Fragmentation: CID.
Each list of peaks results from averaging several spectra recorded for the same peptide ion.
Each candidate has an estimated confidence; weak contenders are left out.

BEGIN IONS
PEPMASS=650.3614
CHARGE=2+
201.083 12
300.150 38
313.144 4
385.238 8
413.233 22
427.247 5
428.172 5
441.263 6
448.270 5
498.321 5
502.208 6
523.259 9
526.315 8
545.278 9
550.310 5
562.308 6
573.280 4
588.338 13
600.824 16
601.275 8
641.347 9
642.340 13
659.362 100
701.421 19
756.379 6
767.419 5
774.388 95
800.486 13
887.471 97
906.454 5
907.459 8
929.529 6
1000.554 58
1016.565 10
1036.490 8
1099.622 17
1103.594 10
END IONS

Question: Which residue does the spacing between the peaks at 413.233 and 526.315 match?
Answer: It works out to 113.082, which fits leucine or isoleucine (L/I) (residue mass 113.084).

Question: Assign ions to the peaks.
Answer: y4 448.270 | y5 +N 562.308 | y6 +P 659.362 | y7 +D 774.388 | y8 +L 887.471 | y9 +L 1000.554 | y10 +V 1099.622 | y10²⁺ 550.310 | b2 +AE 201.083 | b3 +V 300.150 | b4 +L 413.233 | b5 +L 526.315 | b6 +D 641.347 | y6-NH3 642.340 | y7-H2O 756.379 | a4 385.238 | a5 498.321 | int. PNT 313.144 | int. DPNT 428.172 | int. VLLD 441.263

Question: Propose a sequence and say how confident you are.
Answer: AEVLLDPNTLSK
Certainty: high, 99%

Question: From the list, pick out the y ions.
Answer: y4, y5, y6, y7, y8, y9 and y10.